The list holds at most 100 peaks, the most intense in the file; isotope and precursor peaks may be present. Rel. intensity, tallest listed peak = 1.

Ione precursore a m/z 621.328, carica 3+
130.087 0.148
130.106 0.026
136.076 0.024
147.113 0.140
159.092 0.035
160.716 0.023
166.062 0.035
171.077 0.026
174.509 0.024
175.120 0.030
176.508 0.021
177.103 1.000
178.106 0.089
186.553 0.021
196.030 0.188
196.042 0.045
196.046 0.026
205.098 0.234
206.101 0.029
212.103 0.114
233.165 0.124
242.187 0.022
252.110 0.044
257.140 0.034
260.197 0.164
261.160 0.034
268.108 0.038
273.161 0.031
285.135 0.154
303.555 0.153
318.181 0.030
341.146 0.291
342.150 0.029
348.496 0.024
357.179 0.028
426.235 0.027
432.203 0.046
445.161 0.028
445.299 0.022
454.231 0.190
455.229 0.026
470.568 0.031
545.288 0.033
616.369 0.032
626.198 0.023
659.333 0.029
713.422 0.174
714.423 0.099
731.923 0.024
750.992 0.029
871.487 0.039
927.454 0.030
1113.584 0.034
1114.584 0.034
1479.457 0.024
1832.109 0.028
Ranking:
* GFLFFHNQGTPNEIIK [near certain]
PTMs: none
Formula: C88H128N22O23
Bonds covered: 8 of 15
Protein match: Olfactomedin like 1 (OLFML1, F6QLR9)
Residues: 236-251
Residues whose order the peaks leave open: G1-F2, F4-H6, N7-Q8, G9-T10, N12-I14
Peak identities: 177.103: a2, 341.146: int. PNE, 205.098: b2, 454.231: int. PNEI, 713.422: y6, 260.197: y2, 285.135: int. FH, 130.087: y1-NH3, 147.113: y1, 233.165: int. FL-CO, 212.103: int. PN, 714.423: y6 isotope, 178.106: a2 isotope, 432.203: int. FFH, 252.110: int. HN, 871.487: y8, 1114.584: y10 isotope, 257.140: int. FH-CO, 261.160: int. FL, 1113.584: y10, 545.288: int. LFFH, 616.369: y5, 318.181: b3, 206.101: b2 isotope, 342.150: int. PNE isotope, 357.179: int. NEI, 242.187: y2-H2O

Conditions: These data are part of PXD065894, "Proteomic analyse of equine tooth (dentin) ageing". Sample from Equus caballus. Dentin powder decalcified with EDTA, then guanidine hydrochloride extraction, dialysis, trypsin digestion, C18 ZipTip desalting; nano-LC C18 90 min gradient, Q Exactive HF DDA top16 HCD, label-free quantification. Experimental condition: material: dentin. The enzyme used for digestion was trypsin. The spectra were recorded on Q Exactive HF.